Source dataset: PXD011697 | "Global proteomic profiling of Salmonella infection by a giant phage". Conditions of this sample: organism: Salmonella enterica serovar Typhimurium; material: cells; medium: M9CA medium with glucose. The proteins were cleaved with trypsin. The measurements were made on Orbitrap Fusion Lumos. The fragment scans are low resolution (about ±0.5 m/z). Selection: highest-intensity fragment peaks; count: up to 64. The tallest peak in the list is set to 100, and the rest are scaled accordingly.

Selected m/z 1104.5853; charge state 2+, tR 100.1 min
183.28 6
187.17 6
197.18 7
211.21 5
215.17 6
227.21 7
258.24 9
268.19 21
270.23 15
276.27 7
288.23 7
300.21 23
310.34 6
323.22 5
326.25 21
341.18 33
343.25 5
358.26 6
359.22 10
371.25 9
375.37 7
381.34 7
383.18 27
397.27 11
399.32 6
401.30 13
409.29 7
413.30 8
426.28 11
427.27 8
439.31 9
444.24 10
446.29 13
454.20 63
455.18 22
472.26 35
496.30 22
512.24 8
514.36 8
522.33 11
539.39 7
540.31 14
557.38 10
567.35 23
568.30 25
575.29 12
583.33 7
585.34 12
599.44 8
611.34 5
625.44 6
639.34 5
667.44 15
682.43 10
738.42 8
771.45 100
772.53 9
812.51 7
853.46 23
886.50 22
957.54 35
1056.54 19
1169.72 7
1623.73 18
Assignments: 258.24 y2-18 | 276.27 y2 | 300.21 b3 | 343.25 a4 | 358.26 y3-17 | 371.25 b4 | 375.37 y3 | 444.24 a5 | 446.29 y4 | 454.20 b5-18 | 455.18 b5-18+i | 472.26 b5 | 557.38 a6 | 567.35 b6-18 | 568.30 b6-17 | 575.29 y5 | 585.34 b6 | 682.43 b7 | 771.45 y7 | 772.53 y7+i | 812.51 y15^2 | 886.50 y8 | 957.54 y9 | 1056.54 y10 | 1169.72 y11 | 1623.73 y15
Sequences that fit:
- IADATLPLDELVADPVEAVEK	0.99
Elemental formula: C98H162N22O35
Precursor mass error: -0.6 ppm
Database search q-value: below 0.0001
Order not shown by the fragments: I1-D3, L8-E10, P15-V16, E20-K21